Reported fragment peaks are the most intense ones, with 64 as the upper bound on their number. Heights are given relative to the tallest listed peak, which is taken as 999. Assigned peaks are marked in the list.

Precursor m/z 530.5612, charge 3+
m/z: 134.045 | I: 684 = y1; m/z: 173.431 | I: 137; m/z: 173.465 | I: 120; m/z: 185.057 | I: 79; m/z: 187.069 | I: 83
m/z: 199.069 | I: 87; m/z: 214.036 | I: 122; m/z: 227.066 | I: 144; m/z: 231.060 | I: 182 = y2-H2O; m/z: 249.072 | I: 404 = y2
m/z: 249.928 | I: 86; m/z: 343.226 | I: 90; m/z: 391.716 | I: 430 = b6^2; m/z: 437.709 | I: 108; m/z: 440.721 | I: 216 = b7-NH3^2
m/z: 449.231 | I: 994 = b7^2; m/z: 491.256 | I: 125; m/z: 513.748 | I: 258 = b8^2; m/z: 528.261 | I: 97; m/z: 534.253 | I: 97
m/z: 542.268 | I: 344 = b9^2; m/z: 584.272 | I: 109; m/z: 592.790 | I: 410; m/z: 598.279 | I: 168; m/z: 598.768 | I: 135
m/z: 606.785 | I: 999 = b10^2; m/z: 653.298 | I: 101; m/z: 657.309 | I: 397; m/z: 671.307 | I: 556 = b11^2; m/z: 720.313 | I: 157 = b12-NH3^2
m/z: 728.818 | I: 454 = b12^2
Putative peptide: RKREPDDEGEEDD (prob. 0.99)
Theoretical neutral mass: 1588.6601 Da
Precursor error: +1.0 ppm
Bond coverage: 7 of 12
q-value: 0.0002
Protein: Acidic leucine-rich nuclear phosphoprotein 32 family member A (Anp32a, O35381)
Protein's organism: Mus musculus

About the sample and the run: The sample is from Mus musculus. Tissue lysed in RIPA buffer, acetone precipitated, reduced and alkylated, separated by SDS-PAGE, each lane cut into 15 slices and digested in-gel with trypsin; nanoLC-MS/MS on Orbitrap Fusion, 30 min C18 gradient, HCD, data-dependent label-free acquisition. Recorded for this sample: material: cerebral cortex; treatment: naive (no nerve injury); fraction: 5. The sample was digested using trypsin. Fragmentation: HCD; instrument: Orbitrap Fusion.